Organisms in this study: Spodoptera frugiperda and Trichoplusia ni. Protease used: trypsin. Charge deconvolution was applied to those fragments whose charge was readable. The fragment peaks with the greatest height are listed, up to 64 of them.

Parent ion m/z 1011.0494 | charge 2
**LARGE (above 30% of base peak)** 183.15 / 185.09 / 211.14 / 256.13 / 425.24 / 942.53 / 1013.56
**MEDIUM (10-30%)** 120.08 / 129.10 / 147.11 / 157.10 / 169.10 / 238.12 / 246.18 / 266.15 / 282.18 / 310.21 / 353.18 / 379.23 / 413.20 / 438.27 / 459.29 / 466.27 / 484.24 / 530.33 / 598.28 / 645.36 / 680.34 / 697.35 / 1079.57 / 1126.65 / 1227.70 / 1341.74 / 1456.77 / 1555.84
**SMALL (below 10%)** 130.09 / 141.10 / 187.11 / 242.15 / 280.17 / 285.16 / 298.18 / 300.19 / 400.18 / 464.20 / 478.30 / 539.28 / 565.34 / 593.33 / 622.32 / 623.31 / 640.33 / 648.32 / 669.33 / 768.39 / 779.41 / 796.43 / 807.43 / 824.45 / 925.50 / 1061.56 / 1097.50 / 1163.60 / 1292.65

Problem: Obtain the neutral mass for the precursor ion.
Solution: The m/z less the proton mass (1.00728), all multiplied by 2, is 2020.084 Da.

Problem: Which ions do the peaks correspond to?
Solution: 129.10 [y(1)-18]; 130.09 [y(1)-17]; 141.10 [int(PA-28)]; 147.11 [y(1)]; 157.10 [a(2)]; 169.10 [int(PA)]; 183.15 [int(PI-28)]; 185.09 [b(2)]; 211.14 [int(PI)]; 238.12 [b(3)-18]; 246.18 [y(2)]; 256.13 [b(3)]; 266.15 [int(PAP)]; 280.17 [int(PSI-18)]; 282.18 [int(API)]; 285.16 [int(ANV)]; 298.18 [int(PSI)]; 310.21 [int(PIV)]; 353.18 [b(4)]; 379.23 [int(PAPI)]; 400.18 [int(DANV)]; 413.20 [int(PSID)]; 425.24 [int(PIVD)]; 438.27 [a(5)]; 459.29 [y(4)]; 466.27 [b(5)]; 478.30 [int(PAPIV)]; 484.24 [int(PSIDA)]; 530.33 [y(5)]; 539.28 [int(PIVDN)]; 565.34 [b(6)]; 593.33 [int(PAPIVD)]; 598.28 [int(PSIDAN)]; 640.33 [int(PIVDNT)]; 645.36 [y(6)]; 925.50 [y(9)-17]; 942.53 [y(9)]; 1013.56 [y(10)]; 1061.56 [b(11)-18]; 1079.57 [b(11)]; 1126.65 [y(11)]; 1227.70 [y(12)]; 1341.74 [y(13)]; 1456.77 [y(14)]; 1555.84 [y(15)]

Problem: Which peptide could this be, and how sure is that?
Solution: SPAPIVDNTLAPSIDANVVK
How sure: confident

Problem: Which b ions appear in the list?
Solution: b2, b3, b4, b5, b6 and b11.

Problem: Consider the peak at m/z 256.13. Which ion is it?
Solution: m/z 256.13, ion b(3), the first 3 residues (SPA), charge 1+.